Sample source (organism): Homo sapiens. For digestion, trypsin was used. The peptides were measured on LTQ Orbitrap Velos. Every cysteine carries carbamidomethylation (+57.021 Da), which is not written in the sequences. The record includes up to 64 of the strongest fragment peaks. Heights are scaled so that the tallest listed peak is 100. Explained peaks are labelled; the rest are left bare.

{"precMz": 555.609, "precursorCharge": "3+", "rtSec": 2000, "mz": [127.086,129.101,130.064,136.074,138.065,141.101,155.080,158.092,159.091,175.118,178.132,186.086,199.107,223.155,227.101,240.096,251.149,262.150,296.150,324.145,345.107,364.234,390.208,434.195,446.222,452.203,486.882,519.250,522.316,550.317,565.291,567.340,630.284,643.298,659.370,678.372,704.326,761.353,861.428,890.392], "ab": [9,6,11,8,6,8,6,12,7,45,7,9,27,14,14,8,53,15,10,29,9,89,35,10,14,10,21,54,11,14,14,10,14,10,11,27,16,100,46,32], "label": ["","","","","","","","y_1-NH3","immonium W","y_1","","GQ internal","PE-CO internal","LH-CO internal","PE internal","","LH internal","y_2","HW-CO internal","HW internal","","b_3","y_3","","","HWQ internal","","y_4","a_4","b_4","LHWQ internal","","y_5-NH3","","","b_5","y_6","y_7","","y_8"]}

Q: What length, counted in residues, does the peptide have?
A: The peptide has 14 residues.

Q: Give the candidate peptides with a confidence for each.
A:
  LLHWQPEGGQEQSR | 98%